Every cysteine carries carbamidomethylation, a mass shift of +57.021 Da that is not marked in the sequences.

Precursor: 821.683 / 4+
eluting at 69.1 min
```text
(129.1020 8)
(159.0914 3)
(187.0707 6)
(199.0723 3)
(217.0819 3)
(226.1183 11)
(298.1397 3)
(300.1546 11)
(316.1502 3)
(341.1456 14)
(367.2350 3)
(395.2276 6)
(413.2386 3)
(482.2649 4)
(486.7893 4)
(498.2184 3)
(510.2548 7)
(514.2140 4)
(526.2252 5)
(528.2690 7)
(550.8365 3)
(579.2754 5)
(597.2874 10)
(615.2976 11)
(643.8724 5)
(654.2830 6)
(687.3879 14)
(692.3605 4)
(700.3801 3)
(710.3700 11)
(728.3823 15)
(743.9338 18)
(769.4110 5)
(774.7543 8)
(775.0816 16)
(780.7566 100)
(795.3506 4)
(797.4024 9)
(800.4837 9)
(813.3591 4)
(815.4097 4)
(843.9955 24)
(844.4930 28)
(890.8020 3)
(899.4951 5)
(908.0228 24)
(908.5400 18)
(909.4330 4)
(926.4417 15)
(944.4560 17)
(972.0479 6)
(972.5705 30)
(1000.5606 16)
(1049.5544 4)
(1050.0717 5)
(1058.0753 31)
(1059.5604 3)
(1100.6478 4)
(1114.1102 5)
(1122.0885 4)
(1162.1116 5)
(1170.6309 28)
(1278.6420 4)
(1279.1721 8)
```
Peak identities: 129.1020 = y1-H2O | 159.0914 = immonium W | 187.0707 = b2 | 199.0723 = int(SE-H2O) | 217.0819 = int(SE) | 226.1183 = int(PQ) | 298.1397 = int(LDS-H2O) | 300.1546 = b3 | 316.1502 = int(LDS) | 341.1456 = int(PQD) | 395.2276 = b4-H2O | 413.2386 = b4 | 486.7893 = y10^2+ | 510.2548 = b5-H2O | 526.2252 = int(PQDGQ) | 528.2690 = b5 | 550.8365 = y11^2+ | 597.2874 = b6-H2O | 615.2976 = b6 | 643.8724 = y12^2+ | 654.2830 = int(PQDGQQ) | 687.3879 = y13^2+ | 710.3700 = b7-H2O | 728.3823 = b7 | 743.9338 = y14^2+ | 780.7566 = y22^3+ | 797.4024 = b8-H2O | 800.4837 = y15^2+ | 815.4097 = b8 | 843.9955 = y16^2+ | 844.4930 = y16^2+ iso1 | 908.0228 = y17^2+ | 926.4417 = b9-H2O | 944.4560 = b9 | 972.0479 = y18^2+ | 972.5705 = y10 | 1000.5606 = y19^2+ | 1049.5544 = y20-NH3^2+ | 1058.0753 = y20^2+ | 1162.1116 = y22-NH3^2+ | 1170.6309 = y22^2+
Best match: EGLLDSISEPQDGQQSLLSWKPSGSVLATIK
Match probability: 99%
Mods: none
Calculated mass: 3282.6984 Da
Cleavages seen: 19 of 30
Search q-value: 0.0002
Protein: Elongator complex protein 1 (elp1, O59704)
Measured neutral mass: 3282.703 Da
Stretches of unproven order: E1-G2, P10-Q11, P22-K31

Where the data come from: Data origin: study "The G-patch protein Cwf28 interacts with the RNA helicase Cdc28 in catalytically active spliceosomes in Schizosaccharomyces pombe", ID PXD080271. Taxonomy: Schizosaccharomyces pombe. The proteins underwent trypsin digestion. MS instrument: LTQ Orbitrap Elite | fragmentation: HCD.